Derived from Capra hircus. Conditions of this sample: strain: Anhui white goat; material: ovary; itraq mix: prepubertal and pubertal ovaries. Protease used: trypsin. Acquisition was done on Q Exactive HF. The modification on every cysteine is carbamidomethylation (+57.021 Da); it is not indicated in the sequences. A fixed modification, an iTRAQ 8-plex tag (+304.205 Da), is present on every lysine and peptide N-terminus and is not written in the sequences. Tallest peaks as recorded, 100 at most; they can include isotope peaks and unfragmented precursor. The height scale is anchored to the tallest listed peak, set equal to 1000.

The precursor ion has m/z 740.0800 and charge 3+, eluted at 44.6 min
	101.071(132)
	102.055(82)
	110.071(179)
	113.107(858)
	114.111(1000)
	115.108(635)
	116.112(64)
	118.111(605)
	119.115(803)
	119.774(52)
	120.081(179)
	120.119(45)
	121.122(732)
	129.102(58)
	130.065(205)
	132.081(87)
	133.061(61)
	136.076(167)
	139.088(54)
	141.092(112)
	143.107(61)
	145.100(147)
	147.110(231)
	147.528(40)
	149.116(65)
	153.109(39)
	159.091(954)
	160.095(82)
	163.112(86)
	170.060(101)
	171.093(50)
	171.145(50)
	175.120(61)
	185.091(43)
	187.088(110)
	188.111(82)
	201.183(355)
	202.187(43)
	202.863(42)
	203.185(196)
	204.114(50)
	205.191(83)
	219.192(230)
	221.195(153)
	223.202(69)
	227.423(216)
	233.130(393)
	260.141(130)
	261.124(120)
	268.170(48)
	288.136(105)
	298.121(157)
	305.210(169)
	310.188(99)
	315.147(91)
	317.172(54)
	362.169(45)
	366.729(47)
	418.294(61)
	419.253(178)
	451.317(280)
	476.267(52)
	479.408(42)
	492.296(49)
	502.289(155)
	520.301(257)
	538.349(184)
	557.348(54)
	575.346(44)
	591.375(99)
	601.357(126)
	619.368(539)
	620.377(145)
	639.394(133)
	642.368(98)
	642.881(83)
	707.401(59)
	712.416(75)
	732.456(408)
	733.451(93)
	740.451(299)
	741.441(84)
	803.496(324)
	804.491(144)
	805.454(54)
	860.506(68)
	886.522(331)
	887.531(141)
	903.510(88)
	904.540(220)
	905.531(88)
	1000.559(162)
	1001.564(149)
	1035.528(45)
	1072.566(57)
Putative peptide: NTVLATWQPYTTSK
Estimated confidence: 0.99
Elemental formula: C87[13C]14H160N24[15N]2O29
Theoretical neutral mass: 2217.2255 Da
Intensity explained: 65%
Backbone bonds with an ion: 11 of 13
Observed mass: 2217.218 Da
Order taken from the database: W7-Q8, Y10-T11
Labelled peaks:
* 101.071 = imm(Q)
* 113.107 = reporter
* 114.111 = reporter
* 115.108 = reporter
* 116.112 = reporter
* 118.111 = reporter
* 119.115 = reporter
* 120.119 = reporter
* 121.122 = reporter
* 136.076 = imm(Y)
* 159.091 = imm(W)
* 160.095 = imm(W) isotope
* 233.130 = PY-CO internal
* 260.141 = TW-CO internal
* 261.124 = PY internal
* 288.136 = TW internal
* 305.210 = cleaved tag
* 315.147 = WQ internal
* 362.169 = PYT internal
* 419.253 = b1
* 451.317 = y1
* 502.289 = b2-H2O
* 520.301 = b2
* 538.349 = y2
* 591.375 = a3
* 601.357 = b3-H2O
* 619.368 = b3
* 639.394 = y3
* 732.456 = b4
* 803.496 = b5
* 886.522 = b6-H2O
* 887.531 = b6-H2O isotope
* 903.510 = y5
* 904.540 = b6
* 1000.559 = y6
* 1001.564 = y6 isotope